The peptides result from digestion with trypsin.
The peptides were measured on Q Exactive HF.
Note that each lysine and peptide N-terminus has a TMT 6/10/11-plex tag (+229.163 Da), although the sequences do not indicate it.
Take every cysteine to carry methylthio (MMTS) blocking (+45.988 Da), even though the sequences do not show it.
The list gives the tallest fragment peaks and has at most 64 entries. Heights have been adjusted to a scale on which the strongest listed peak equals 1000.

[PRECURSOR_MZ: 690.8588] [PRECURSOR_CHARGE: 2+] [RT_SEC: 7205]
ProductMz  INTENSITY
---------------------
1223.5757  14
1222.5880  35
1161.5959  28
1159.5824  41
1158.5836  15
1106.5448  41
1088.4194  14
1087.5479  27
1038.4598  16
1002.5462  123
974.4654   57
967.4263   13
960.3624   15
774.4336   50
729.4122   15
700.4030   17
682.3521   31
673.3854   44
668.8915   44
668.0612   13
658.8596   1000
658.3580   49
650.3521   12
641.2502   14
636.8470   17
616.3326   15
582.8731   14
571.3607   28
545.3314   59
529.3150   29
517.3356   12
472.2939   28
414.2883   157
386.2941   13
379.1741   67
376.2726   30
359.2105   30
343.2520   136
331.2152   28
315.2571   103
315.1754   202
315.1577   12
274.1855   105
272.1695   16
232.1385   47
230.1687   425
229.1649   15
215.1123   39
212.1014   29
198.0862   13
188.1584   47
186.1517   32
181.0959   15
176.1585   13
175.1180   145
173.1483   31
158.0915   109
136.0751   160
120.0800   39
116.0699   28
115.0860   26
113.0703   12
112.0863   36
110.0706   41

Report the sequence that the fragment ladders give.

From precursor m/z 690.8588 and charge 2+, the neutral mass comes to 1379.703 Da.

y series, read from the C-terminus, starting from water plus a proton (19.018):
y1 175.1180: +156.1002 = R
y2 232.1385: +57.0205 = G
y3 379.1741: +147.0356 = M(+15.99)
y? 967.4263: +588.2522 = a gap that this step does not resolve
y? 1038.4598: +71.0335 = A
Step from the last y ion to MH+: 342.25 = L/I with the terminal +229.16

b ladder, starting at 1.007 for a proton, read from the N-terminus:
b1 343.2520: +342.2447 = L/I with the terminal +229.16
b2 414.2883: +71.0363 = A
b3 545.3314: +131.0431 = M
b4 673.3854: +128.0540 = Q
b5 774.4336: +101.0482 = T
b7 1002.5462: +228.1126 = perhaps D + L/I, or E + V, or M + P (order unknown)
Delta (MH+ - H2O - last b): 360.15 = a gap that this step does not resolve

These singly charged ions give only part of the sequence: LAMQT[gap 228.1126]M[+15.9949]GR. Mass does not tell L from I, so L stands for either.

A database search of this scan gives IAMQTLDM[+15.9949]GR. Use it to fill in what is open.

228.1126: LD, 228.111 by calculation
The whole peptide comes to 1379.710 Da, against 1379.703 measured.

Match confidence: high, 99%
Identified fragments: 112.0863 -> immonium R-NH3; 158.0915 -> y1-NH3; 175.1180 -> y1; 215.1123 -> y2-NH3; 230.1687 -> cleaved tag; 232.1385 -> y2; 315.1754 -> y3-CH4SO; 315.2571 -> a1; 343.2520 -> b1; 379.1741 -> y3; 386.2941 -> a2; 414.2883 -> b2; 517.3356 -> a3; 545.3314 -> b3; 658.8596 -> precursor-CH4SO++; 673.3854 -> b4; 774.4336 -> b5; 967.4263 -> y8; 974.4654 -> y9-CH4SO; 1002.5462 -> b7; 1038.4598 -> y9